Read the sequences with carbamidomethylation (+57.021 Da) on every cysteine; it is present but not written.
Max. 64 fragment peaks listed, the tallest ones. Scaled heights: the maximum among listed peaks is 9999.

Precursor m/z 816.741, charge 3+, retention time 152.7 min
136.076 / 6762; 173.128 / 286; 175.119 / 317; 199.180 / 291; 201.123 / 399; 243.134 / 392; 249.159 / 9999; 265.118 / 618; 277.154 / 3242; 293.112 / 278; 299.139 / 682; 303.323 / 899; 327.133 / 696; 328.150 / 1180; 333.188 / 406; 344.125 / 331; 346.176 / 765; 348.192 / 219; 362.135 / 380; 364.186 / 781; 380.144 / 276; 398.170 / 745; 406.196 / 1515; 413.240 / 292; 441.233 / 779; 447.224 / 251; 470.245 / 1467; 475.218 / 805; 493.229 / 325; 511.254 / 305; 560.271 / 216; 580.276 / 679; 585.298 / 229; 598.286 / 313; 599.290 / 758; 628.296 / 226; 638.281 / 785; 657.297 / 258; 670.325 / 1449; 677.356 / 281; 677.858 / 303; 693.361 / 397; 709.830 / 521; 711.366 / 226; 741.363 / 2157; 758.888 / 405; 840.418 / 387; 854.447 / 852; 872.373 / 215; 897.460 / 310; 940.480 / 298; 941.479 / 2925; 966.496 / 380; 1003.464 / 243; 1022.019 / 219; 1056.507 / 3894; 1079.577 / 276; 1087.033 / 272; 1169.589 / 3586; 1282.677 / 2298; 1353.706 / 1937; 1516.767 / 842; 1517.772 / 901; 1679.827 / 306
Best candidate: YIEYSLYYALLDSLAAEHSAR (confident)
Calculated monoisotopic mass: 2447.2009 Da
Cleavages seen: 17 of 20
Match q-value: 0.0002
Observed mass: 2447.201 Da
Order not fixed by the main ion series: Y1-I2, S5-L6, S19-A20
Explained peaks: 175.119 [y1] | 333.188 [y3] | 470.245 [y4] | 599.290 [y5] | 670.325 [y6] | 741.363 [y7] | 854.447 [y8] | 941.479 [y9] | 1056.507 [y10] | 1169.589 [y11] | 585.298 [y11^2+] | 1282.677 [y12] | 1353.706 [y13] | 677.356 [y13^2+] | 1516.767 [y14] | 758.888 [y14^2+] | 1679.827 [y15] | 840.418 [y15^2+] | 940.480 [y17^2+] | 1022.019 [y18^2+] | 277.154 [b2] | 406.196 [b3] | 638.281 [b5-H2O] | 249.159 [a2] | 173.128 [int(SL-CO)] | 201.123 [int(SL)] | 243.134 [int(IE)] | 265.118 [int(EY-CO)] | 293.112 [int(EY)] | 299.139 [int(YY-CO)] | 327.133 [int(YY)] | 346.176 [int(YSL-H2O)] | 348.192 [int(YAL)] | 362.135 [int(EYS-H2O)] | 364.186 [int(YSL)] | 380.144 [int(EYS)] | 398.170 [int(YYA)] | 413.240 [int(ALLD)] | 493.229 [int(IEYS)] | 511.254 [int(LYYA)] | 136.076 [imm Y] | 677.858 [y13^2+ isotope] | 1517.772 [y14 isotope]

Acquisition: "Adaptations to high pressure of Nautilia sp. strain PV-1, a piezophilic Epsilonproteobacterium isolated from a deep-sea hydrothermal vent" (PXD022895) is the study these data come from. The sample was prepared from Nautilia sp. PV-1. The study examines how hydrostatic pressure affects protein expression in a piezophilic, thermophilic, chemolithoautotrophic deep-sea vent bacterium. Cells were grown in a high-pressure continuous culture at high pressure (20 MPa) and low pressure, and in low-pressure batch culture, and compared by label-free spectral-counting proteomics with two biological and two technical replicates. Sample conditions: strain: PV-1; material: cells; genome: NZ_CP026530. The enzyme used for digestion was trypsin. MS instrument: Q Exactive HF.